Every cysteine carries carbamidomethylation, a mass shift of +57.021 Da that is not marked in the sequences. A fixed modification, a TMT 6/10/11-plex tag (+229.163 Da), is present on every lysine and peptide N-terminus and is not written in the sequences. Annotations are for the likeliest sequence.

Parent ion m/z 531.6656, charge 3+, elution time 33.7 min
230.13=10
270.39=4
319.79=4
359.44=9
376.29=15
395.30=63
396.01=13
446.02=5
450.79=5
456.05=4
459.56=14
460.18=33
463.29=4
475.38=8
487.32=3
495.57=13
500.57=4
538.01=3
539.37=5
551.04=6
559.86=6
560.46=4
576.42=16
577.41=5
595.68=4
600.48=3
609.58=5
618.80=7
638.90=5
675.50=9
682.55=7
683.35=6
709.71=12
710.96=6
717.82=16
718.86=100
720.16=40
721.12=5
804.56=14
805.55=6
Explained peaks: y1 +K at 376.29 | y2 +V at 475.38 | y3 +T at 576.42 | y4 +V at 675.50 | y5 +E at 804.56 | y7²⁺ +KD at 638.90 | b3²⁺ +SKD at 395.30 | b6²⁺ +EVT at 559.86 | b7²⁺ +V at 609.58 | y6²⁺ or b4²⁺ at 460.18 | y3 isotope at 577.41 | y5 isotope at 805.55
Candidates:
1) SKDEVTVK: 0.99
Modified residues: only the fixed ones | Formula: C62[13C]12H128N13[15N]3O21 | Mass error: -0.2 ppm | Intensity explained: 37% | Bond coverage: 6 of 7 | Protein: Poly [ADP-ribose] polymerase (PECAL_1P27270, A0A8J2WS60) | Species: Pelagomonas calceolata

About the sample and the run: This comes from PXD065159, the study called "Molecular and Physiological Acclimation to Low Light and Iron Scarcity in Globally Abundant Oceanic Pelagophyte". The sample originates from Pelagomonas calceolata. Sample conditions: strain: CCMP1756; material: cells; medium: Aquil synthetic seawater; mixed conditions: iron replete, deplete and resupply at high and low light, day and night, plus pooled reference; fraction: 9. Protease for the digest: trypsin. Instrument: LTQ Orbitrap Velos; fragmentation: CID. Fragment masses are of low resolution, good to about 0.5 m/z.